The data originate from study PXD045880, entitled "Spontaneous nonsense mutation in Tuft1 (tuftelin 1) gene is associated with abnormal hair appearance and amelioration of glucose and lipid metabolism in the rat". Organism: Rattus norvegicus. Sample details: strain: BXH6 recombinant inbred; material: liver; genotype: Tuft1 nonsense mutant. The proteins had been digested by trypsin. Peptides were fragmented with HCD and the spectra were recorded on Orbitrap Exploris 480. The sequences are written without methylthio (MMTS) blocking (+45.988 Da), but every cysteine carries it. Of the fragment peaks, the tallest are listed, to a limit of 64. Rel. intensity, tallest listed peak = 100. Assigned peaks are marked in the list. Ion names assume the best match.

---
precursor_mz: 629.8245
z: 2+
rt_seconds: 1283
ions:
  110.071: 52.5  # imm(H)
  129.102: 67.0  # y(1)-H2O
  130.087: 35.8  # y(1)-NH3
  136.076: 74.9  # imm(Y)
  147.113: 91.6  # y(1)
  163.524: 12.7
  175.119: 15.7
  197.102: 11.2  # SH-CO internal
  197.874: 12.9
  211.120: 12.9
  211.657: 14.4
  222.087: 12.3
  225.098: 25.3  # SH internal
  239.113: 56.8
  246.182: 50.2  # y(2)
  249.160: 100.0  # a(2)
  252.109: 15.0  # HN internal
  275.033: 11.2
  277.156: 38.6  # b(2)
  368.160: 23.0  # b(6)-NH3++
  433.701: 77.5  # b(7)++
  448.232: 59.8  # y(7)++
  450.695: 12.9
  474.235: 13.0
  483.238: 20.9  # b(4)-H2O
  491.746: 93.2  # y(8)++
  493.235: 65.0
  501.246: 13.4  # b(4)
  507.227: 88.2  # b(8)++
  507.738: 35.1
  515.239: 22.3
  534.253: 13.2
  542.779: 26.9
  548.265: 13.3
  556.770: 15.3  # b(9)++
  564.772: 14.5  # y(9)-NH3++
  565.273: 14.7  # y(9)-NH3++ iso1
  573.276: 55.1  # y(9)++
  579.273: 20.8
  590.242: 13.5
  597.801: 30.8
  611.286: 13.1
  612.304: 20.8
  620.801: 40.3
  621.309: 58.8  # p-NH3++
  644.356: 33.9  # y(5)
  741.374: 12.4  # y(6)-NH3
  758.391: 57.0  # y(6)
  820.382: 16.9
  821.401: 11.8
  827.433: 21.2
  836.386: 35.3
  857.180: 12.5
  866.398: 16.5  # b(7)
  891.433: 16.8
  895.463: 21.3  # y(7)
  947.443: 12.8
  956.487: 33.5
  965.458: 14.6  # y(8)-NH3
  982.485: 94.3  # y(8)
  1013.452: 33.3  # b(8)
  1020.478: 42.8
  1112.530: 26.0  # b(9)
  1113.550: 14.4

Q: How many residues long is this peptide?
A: Length: 10 residues.

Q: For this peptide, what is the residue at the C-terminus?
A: K, lysine.

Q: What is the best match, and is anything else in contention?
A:
- LYSHNHNFVK [high]